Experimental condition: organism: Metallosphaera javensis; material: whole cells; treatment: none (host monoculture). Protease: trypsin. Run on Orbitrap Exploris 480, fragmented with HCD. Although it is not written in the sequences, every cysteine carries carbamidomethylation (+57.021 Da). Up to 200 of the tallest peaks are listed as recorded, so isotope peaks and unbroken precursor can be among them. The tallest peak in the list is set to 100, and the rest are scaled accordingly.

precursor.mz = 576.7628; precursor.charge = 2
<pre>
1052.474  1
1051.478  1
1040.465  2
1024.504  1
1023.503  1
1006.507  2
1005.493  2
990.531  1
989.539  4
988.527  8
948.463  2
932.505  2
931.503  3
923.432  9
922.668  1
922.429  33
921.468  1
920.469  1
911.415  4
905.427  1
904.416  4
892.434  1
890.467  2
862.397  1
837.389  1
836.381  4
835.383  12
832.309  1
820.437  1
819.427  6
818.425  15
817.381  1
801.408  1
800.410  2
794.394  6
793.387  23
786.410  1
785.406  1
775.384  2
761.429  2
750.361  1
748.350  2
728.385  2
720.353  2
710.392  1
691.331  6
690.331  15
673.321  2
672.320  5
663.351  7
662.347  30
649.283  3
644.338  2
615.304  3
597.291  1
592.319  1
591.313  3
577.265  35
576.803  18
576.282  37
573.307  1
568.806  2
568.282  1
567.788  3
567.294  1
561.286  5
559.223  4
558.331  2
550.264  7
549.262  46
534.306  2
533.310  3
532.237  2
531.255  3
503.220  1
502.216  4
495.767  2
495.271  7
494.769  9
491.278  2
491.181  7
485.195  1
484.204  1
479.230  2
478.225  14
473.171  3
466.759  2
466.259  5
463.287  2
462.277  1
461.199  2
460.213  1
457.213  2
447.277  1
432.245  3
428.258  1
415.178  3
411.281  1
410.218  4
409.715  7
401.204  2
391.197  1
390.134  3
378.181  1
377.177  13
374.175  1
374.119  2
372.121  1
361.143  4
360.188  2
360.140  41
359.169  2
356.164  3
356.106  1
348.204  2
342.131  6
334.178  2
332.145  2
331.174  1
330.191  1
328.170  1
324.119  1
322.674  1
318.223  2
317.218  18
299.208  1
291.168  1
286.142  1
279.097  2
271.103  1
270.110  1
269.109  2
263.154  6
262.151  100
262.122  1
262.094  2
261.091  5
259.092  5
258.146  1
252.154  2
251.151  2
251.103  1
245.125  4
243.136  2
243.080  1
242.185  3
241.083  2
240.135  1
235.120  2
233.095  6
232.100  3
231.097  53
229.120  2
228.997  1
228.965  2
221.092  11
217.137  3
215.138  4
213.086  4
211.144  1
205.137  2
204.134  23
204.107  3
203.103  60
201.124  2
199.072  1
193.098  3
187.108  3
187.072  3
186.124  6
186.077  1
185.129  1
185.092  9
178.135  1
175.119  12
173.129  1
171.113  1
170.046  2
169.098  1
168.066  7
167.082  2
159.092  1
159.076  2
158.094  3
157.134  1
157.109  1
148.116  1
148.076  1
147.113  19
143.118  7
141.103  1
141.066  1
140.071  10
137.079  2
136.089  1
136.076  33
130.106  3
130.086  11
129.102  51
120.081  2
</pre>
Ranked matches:
1. TEEMIATN[+0.9840]SR: 99%
PTMs: deamidation on N8
Chemical formula: C45H77N13O20S
Calculated monoisotopic mass: 1151.5129 Da
Error: -1.6 ppm
Cleavages seen: 9 of 9
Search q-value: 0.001
Observed mass: 1151.511 Da
Fragment assignments: y2 262.151; a2 203.103; b2 231.097; y5 549.262; b3 360.140; y8 922.429; y6 662.347; y7 793.387; y4 478.225; y3 377.177; y1 175.119; y8 iso1 923.432; y5 iso1 550.264; b4 491.181; y6 iso1 663.351; y2 iso1 263.154; y7 iso1 794.394; int(EM-CO) 233.095; b3-H2O 342.131; int(EE) 259.092; int(EM) 261.091; y8-H2O 904.416; b2-H2O 213.086; b3 iso1 361.143; y2-NH3 245.125; b2 iso1 232.100; a2 iso1 204.107; y1-NH3 158.094; int(EMI-H2O) 356.164; int(EEM) 390.134; y5-H2O 531.255; b4-H2O 473.171; int(EM) iso1 262.094; int(IATN[+0.9840]) 401.204; y3-H2O 359.169; y4-NH3 461.199; a3 332.145; y6-H2O 644.338; y4 iso1 479.230; y5-NH3 532.237; int(EE-H2O) 241.083; int(EEM-H2O) 372.121; y9 1051.478; y6-H2O^2 322.674; int(EMI) 374.175; int(EM-H2O) 243.080; y8-H2O iso1 905.427; int(IA-CO) 157.134; y9 iso1 1052.474; y1-H2O 157.109; y4-H2O 460.213; y3 iso1 378.181; int(IA) 185.129; int(EEMI) 503.220